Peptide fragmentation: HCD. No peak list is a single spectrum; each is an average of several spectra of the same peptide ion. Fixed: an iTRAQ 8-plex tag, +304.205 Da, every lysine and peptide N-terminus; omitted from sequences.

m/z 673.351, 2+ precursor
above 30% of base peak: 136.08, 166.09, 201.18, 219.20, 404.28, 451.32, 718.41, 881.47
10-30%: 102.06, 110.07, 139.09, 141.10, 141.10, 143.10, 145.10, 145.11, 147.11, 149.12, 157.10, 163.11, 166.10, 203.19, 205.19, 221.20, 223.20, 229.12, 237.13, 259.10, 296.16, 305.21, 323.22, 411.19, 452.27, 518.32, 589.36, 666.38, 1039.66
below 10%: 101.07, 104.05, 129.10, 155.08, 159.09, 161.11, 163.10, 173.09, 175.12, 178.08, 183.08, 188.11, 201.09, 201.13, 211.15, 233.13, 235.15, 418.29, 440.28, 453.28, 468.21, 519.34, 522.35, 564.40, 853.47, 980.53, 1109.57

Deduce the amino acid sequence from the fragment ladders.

The precursor appears at m/z 673.351 with charge 2+; its neutral mass is 1344.687 Da.

From the N-terminus, the b series, with one proton (1.007) as its origin:
b1 404.28: +403.27 = V with the terminal +304.21
b2 518.32: +114.04 = N
b3 589.36: +71.04 = A
b4 718.41: +129.05 = E
b5 881.47: +163.06 = Y
b6 980.53: +99.06 = V
b7 1109.57: +129.04 = E
MH+ minus water minus the last b ion: 218.11 = a gap that fits A + F (order open)

These singly charged ions give only part of the sequence: VNAEYVE[gap 218.11].

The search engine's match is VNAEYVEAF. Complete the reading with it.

The gap of 218.11 is AF, calculated 218.106.
Its calculated mass is 1344.687 Da, and the precursor gives 1344.687.

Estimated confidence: secure
Annotated peaks: 102.06 is immonium E | 136.08 is immonium Y | 166.09 is y1 | 237.13 is y2 | 305.21 is whole tag | 404.28 is b1 | 518.32 is b2 | 519.34 is b2 13C | 589.36 is b3 | 718.41 is b4 | 853.47 is a5 | 881.47 is b5 | 980.53 is b6 | 1109.57 is b7